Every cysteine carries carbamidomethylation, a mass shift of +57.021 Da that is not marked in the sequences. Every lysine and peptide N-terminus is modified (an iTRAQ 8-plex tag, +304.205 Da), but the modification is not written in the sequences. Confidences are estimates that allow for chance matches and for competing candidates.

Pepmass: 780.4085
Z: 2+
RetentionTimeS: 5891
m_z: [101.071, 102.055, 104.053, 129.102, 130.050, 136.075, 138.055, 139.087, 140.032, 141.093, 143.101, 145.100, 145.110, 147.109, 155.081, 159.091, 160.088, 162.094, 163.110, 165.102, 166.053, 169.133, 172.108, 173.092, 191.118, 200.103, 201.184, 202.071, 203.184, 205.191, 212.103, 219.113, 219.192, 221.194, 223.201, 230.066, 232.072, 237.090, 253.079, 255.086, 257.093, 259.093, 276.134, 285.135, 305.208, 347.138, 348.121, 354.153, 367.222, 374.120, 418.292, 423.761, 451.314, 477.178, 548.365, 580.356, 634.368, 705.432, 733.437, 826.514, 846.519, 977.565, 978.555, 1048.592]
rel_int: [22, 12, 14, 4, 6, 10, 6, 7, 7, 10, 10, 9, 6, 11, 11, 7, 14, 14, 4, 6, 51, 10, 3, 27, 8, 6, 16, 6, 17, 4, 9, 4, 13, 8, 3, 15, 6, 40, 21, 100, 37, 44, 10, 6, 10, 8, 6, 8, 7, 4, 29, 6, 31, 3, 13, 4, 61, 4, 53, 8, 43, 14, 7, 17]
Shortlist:
#1 ITDVIMAFQAM[Oxidation] 0.99
Monoisotopic mass: 1558.8042 Da | Precursor error: -1.1 ppm | Matched intensity: 40% | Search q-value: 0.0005 | Protein: Myosin-11 (MYH11, P35749) | Termini: one end was not made by the enzyme | Order taken from the database: T2-D3, F8-Q9
What each peak is:
101.071 immonium Q
102.055 y1-CH4SO
104.053 immonium M
166.053 y1
173.092 y2-CH4SO
237.090 y2
347.138 y3-H2O
348.121 y3-NH3
418.292 b1
634.368 b3
733.437 b4
846.519 b5
977.565 b6
1048.592 b7

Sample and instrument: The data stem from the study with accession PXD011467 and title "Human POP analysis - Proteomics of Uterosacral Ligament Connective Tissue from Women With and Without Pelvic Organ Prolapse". Species sampled: Homo sapiens. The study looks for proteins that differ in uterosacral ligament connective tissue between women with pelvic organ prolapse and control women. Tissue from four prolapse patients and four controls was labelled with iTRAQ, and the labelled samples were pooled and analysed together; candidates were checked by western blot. Experimental condition: material: uterosacral ligament connective tissue. The digesting enzyme was trypsin. Measured on Q Exactive.